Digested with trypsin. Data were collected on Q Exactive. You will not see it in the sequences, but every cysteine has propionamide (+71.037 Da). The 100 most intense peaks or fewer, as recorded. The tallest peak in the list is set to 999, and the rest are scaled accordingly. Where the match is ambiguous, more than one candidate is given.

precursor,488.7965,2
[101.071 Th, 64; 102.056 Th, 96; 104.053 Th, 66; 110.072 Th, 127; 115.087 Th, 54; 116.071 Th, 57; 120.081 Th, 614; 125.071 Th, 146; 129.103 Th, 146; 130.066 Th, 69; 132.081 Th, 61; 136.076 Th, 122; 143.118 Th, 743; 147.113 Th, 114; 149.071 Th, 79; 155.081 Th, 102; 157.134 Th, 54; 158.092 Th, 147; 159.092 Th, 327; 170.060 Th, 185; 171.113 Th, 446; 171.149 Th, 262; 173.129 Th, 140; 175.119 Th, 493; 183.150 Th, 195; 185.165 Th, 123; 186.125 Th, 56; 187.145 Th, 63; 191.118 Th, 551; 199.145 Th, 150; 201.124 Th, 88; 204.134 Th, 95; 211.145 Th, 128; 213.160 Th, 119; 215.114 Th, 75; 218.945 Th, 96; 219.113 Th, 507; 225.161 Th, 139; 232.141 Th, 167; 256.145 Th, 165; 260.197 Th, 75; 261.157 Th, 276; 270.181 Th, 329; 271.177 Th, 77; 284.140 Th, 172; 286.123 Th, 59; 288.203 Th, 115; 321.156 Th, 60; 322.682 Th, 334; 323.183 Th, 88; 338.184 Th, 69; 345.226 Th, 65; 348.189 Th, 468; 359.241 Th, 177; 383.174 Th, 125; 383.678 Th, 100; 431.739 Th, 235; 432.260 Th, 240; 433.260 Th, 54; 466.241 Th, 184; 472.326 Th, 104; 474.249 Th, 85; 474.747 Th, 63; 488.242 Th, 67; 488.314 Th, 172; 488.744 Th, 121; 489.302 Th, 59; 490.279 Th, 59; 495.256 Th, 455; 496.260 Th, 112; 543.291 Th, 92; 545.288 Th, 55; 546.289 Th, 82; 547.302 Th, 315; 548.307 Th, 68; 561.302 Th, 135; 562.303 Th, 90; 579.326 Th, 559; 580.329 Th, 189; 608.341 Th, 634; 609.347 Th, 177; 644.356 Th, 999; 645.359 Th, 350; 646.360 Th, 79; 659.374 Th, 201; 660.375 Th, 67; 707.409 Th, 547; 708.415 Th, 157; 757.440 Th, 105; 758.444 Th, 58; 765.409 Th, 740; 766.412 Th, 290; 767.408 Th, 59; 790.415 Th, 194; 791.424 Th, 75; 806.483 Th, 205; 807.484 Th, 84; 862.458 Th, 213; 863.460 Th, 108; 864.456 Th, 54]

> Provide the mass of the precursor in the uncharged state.
With 1.00728 as the proton mass, (m/z − 1.00728) × 2 = 975.578 Da.

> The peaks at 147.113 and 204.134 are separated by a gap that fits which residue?
Spacing 57.021 -> glycine (G), residue mass 57.021.

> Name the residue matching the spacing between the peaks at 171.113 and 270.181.
Gap 99.068: valine (V), residue mass 99.068.

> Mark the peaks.
y1 +K 147.113 | y2 +G 204.134 | y3 +G 261.157 | y4 +S 348.189 | y5 +F 495.256 | y6 +L 608.341 | y7 +V 707.409 | y8 +V 806.483 | b2 +GL 171.113 | b3 +V 270.181 | y1-H2O 129.103 | y2-H2O 186.125 | a2 143.118 | immonium F 120.081 | y5 isotope 496.260 | y6 isotope 609.347 | y7 isotope 708.415 | y8 isotope 807.484

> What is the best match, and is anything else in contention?
- GLVVLFSGGK (very high)